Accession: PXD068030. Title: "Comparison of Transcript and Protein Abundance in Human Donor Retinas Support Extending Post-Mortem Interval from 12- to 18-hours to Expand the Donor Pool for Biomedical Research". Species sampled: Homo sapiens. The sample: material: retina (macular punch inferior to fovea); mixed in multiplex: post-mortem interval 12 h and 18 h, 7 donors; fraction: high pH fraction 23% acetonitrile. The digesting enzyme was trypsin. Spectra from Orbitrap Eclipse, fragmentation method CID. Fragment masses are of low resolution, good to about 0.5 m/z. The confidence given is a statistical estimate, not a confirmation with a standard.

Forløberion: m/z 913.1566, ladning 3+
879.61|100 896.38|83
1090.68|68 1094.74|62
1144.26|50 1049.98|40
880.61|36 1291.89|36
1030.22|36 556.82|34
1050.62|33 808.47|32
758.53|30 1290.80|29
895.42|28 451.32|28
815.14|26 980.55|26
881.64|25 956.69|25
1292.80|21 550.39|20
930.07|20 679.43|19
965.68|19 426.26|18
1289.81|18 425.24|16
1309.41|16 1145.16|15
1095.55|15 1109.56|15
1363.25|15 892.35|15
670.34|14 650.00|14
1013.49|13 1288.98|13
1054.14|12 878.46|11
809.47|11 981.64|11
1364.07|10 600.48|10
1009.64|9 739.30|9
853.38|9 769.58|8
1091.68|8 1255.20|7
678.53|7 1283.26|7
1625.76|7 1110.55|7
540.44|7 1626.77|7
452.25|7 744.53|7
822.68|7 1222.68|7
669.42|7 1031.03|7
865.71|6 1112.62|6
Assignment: [TMTpro]-K[TMTpro]MEDSVGC[Carbamidomethyl]LETAEEVK[TMTpro] [0.99]
PTMs: a TMTpro tag on the N-terminus, a TMTpro tag on K1, carbamidomethylation on C8 and a TMTpro tag on K16
Elemental formula: C98[13C]21H200N22[15N]6O39S2
Monoisotopic mass: 2736.4496 Da
Bond coverage: 12 of 15
Source protein: Myosin-9 (MYH9, P35579)
Species: Homo sapiens
Observed mass: 2736.448 Da
Order not fixed by the main ion series: K1-D4
Fragment assignments: 451.32 is y1, 550.39 is y2, 679.43 is y3, 808.47 is y4, 980.55 is y6, 1109.56 is y7, 1222.68 is y8, 1625.76 is y12, 1112.62 is b4, 556.82 is b4^2, 600.48 is b5^2, 650.00 is b6^2, 678.53 is b7^2, 758.53 is b8^2, 815.14 is b9^2, 930.07 is b11^2, 965.68 is b12^2, 1030.22 is b13^2, 1094.74 is b14^2, 1144.26 is b15^2, 956.69 is b12-18^2, 879.61 is y5 or b10^2, 452.25 is y1 isotope, 809.47 is y4 isotope, 981.64 is y6 isotope, 1110.55 is y7 isotope, 1626.77 is y12 isotope